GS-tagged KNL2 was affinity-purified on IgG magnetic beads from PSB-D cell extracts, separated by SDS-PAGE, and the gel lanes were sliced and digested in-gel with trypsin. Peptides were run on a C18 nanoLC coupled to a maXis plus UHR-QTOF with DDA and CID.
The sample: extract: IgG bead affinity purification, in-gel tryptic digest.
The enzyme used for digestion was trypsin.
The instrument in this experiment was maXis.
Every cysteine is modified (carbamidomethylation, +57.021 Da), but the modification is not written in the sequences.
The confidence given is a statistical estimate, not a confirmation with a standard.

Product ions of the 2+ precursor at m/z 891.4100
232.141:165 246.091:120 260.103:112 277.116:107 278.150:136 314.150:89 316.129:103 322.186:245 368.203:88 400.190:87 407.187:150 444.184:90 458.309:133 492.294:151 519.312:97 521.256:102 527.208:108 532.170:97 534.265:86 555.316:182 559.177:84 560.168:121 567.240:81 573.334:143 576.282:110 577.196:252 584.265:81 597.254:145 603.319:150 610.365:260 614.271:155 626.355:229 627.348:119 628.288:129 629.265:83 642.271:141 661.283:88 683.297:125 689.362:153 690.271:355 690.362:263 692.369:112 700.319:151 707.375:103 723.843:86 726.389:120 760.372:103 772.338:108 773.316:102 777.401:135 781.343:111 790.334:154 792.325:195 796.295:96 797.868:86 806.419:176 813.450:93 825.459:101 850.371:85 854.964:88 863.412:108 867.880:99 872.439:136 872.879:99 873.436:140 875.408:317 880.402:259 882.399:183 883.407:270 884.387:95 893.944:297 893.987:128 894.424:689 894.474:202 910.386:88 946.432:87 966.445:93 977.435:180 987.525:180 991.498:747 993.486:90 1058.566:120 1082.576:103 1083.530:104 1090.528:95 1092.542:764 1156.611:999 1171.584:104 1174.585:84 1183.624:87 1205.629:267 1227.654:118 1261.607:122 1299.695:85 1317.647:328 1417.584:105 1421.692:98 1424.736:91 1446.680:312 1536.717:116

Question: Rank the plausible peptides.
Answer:
- NMDSELTGQNAEAVFR	99%

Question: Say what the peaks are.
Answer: 246.091 [b(2)+], 322.186 [y(2)+], 492.294 [y(4)+], 559.177 [b(5)-H2O+], 560.168 [b(5)-NH3+], 577.196 [b(5)+], 603.319 [y(11)++], 690.271 [b(6)+], 692.369 [y(6)+], 773.316 [b(7)-H2O+], 806.419 [y(7)+], 882.399 [precursor-H2O++], 991.498 [y(9)+], 1092.542 [y(10)+], 1205.629 [y(11)+], 1317.647 [y(12)-NH3+], 1421.692 [y(13)+], 1536.717 [y(14)+]
Likely co-fragmented peptide: LLEQAAPSSQFPPLQR, 2+, precursor 891.48. Ions: 555.316 [b(5)+], 610.365 [y(5)+], 626.355 [b(6)+], 1156.611 [y(10)+], 1227.654 [y(11)+]